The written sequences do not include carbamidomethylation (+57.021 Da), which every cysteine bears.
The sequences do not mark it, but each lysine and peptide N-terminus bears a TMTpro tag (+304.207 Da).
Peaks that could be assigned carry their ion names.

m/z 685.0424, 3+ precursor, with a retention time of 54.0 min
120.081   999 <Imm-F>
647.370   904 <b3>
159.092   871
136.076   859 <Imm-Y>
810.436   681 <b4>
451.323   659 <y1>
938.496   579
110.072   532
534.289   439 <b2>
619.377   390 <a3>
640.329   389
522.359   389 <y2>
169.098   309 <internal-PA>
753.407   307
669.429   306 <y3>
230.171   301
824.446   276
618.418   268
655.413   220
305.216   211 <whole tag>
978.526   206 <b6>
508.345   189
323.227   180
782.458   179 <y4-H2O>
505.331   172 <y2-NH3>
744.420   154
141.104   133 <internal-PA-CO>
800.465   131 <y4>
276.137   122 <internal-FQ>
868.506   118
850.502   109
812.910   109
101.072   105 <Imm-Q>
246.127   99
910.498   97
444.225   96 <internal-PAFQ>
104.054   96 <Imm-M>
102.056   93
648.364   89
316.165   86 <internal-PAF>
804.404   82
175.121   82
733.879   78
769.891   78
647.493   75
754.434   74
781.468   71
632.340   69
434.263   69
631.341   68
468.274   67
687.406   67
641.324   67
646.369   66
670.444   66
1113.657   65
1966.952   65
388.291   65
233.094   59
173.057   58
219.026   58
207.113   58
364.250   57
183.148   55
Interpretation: DNIYPAFQMFAK (prob. 0.99)
Modifications: only the fixed ones | Precursor error: +2.6 ppm | Explained intensity: 53% | Bond coverage: 8 of 11 | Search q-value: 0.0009 | Protein match: Solute carrier family 12 member 2 (Slc12a2, P55012) | Position in protein: 625-636 | Organism: Mus musculus

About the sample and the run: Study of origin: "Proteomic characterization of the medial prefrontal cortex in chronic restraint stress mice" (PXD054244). Derived from Mus musculus. Conditions of this sample: material: medial prefrontal cortex. Enzymatic digestion was performed using trypsin. Mass spectrometer used: Orbitrap Fusion Lumos.